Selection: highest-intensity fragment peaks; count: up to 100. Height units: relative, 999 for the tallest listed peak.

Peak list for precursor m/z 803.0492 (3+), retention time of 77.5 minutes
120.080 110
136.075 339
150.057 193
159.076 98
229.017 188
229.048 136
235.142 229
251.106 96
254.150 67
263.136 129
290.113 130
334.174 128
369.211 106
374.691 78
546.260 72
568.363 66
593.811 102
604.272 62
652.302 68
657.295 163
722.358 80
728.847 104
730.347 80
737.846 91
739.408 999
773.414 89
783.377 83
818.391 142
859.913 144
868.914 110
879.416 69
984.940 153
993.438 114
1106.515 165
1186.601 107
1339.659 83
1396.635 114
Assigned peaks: [(150.057, "y1 +M"), (251.106, "y2 +T"), (263.136, "b2 +VY"), (334.174, "b3 +A"), (1339.659, "b12"), (1396.635, "b13 +G"), (818.391, "b16++ +PAA"), (868.914, "b17++ +T"), (290.113, "y3-H2O"), (859.913, "b17-H2O++"), (984.940, "b19-H2O++"), (235.142, "a2"), (369.211, "int. TIGP"), (136.075, "imm(Y)")]
Best match: VYAAADPYHHTIGPAATYSIGTM (prob. 0.90)
Modified residues: none; Chemical formula: C109H159N27O33S; Mass error: -2.3 ppm; Share of listed intensity explained: 40%; Cleavages seen: 8 of 22; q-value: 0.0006; Species: Homo sapiens; Precursor neutral mass: 2406.126 Da; Residues the ladder does not order: V1-Y2, A4-I12, P14-A16, Y18-G21

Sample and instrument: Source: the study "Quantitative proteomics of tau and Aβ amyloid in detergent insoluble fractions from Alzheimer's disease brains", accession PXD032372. Sample origin: Homo sapiens. Sarkosyl-insoluble pellets from frontal cortex of Alzheimer's disease brains were analysed by quantitative proteomics to measure amyloid-beta and tau peptides and their modifications. All runs are from AD brains; there is no control group. Recorded for this sample: material: frontal cortex; clinical group: Alzheimer's disease. The enzyme used for digestion was trypsin. Instrument and fragmentation method: Orbitrap Eclipse, HCD.